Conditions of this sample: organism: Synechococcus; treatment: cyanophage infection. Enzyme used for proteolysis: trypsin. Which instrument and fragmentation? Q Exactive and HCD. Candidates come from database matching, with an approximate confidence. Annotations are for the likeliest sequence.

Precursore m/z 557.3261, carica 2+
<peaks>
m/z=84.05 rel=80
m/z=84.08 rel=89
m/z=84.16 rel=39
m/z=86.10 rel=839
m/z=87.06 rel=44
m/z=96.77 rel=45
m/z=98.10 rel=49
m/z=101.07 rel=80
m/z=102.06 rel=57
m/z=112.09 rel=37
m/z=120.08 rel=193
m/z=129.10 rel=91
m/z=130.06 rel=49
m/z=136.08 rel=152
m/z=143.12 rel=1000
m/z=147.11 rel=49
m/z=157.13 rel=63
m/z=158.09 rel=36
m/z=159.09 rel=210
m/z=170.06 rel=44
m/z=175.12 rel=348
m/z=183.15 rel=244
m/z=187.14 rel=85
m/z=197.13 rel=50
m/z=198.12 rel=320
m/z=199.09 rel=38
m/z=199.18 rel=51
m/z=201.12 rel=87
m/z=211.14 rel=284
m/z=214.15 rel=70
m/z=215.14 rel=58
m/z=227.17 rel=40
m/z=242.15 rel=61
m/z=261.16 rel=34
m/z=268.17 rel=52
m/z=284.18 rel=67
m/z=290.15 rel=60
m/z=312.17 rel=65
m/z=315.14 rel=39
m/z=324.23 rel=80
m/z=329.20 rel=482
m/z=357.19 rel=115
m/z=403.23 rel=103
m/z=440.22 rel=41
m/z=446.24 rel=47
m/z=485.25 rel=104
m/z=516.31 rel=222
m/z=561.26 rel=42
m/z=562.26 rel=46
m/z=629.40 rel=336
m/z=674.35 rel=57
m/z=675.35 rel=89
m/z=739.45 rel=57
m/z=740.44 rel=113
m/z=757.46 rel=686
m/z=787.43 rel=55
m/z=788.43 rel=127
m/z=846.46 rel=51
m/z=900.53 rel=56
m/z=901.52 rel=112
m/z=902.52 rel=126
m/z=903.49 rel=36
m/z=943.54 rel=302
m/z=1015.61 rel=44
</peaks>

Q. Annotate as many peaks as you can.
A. immonium Q-NH3 84.05 | immonium L/I 86.10 | immonium Q 101.07 | immonium R-NH3 112.09 | a_1 143.12 | y_1-NH3 158.09 | immonium W 159.09 | y_1 175.12 | internal IL-CO 199.18 | internal QI-CO 214.15 | internal IL 227.17 | internal QI 242.15 | y_2 290.15 | a_2 329.20 | b_2 357.19 | y_3 403.23 | b_3 485.25 | y_4 516.31 | y_5 629.40 | y_6-H2O 739.45 | y_6-NH3 740.44 | y_6 757.46 | y_7 943.54

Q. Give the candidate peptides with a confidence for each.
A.
  (+57.02)-LWQILLDR, probability 0.85

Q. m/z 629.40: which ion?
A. The peak at m/z 629.40 is the ion y_5, which here means the last 5 residues (ILLDR), charge 1+.